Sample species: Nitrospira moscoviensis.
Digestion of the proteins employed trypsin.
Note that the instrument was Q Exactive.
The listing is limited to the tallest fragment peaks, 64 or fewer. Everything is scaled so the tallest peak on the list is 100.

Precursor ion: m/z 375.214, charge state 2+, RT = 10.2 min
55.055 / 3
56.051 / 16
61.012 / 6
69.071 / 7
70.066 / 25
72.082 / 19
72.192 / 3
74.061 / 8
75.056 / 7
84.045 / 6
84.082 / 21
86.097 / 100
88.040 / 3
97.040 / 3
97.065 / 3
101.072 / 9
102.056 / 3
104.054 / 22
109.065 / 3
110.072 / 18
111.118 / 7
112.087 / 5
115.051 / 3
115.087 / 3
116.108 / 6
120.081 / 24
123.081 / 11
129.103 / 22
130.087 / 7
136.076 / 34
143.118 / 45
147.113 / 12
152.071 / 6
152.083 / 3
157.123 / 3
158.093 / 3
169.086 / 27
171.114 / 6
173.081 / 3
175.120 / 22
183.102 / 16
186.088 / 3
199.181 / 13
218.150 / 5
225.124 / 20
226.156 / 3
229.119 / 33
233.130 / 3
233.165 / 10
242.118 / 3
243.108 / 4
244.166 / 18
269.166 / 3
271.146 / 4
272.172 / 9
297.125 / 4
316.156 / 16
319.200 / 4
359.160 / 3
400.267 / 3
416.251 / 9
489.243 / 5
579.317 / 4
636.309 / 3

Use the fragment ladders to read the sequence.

The precursor at m/z 375.214, charge 2+, has a neutral mass of 748.413 Da.

y-ion series, C-terminus onward, starting at 19.018 (water plus a proton):
y1 147.113: +128.095 = K
y2 218.150: +71.037 = A
y3 319.200: +101.050 = T
y4 416.251: +97.051 = P
y5 579.317: +163.066 = Y
From the last y ion up to MH+: 170.10 = possibly A + V, or G + L/I (order not shown)

Sequence with mass gaps: <170.10>YPTAK.

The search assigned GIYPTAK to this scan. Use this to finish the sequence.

The gap of 170.10 is GI, calculated 170.106.
Total: 748.412 Da calculated, 748.413 Da from the precursor.

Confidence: very strong
Assigned peaks: 86.097 (immonium L/I) | 143.118 (a(2)) | 136.076 (immonium Y) | 70.066 (immonium P) | 129.103 (y(1)-H2O) | 84.082 (immonium K-NH3) | 147.113 (y(1)) | 416.251 (y(4)) | 74.061 (immonium T) | 130.087 (y(1)-NH3) | 171.114 (b(2)) | 218.150 (y(2)) | 319.200 (y(3)) | 579.317 (y(5))